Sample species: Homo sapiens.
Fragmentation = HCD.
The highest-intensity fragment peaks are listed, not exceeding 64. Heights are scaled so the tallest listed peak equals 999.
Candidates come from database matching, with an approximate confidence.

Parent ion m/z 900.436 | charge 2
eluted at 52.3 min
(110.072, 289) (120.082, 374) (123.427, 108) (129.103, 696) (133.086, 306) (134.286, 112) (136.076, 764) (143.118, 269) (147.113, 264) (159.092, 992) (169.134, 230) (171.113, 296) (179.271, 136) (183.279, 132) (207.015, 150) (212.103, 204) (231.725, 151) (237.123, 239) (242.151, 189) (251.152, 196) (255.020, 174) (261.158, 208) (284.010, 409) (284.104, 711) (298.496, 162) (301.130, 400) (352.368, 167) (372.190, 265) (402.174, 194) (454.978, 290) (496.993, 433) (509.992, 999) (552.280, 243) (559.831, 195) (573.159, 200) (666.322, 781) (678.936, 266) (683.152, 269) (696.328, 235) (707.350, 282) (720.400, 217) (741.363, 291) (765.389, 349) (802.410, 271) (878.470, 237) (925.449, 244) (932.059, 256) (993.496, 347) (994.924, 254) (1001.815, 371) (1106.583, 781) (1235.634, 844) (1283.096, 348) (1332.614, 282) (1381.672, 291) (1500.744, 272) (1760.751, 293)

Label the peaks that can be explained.
immonium W = 159.092, y10 = 1235.634, y5 = 666.322, y9 = 1106.583, immonium Y = 136.076, b2-NH3 = 284.104, y1-H2O = 129.103, b2 = 301.130, y6 = 765.389, y8 = 993.496, y12-H2O++ = 741.363, y11-NH3 = 1381.672, y3-NH3 = 372.190, y1 = 147.113, y4 = 552.280, y7 = 878.470, y2 = 261.158, b3 = 402.174

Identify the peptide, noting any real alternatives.
WNTYELDLVNYQNK
How sure: near certain, 99%

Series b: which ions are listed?
b2 and b3.

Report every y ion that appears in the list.
y1, y2, y4, y5, y6, y7, y8, y9 and y10.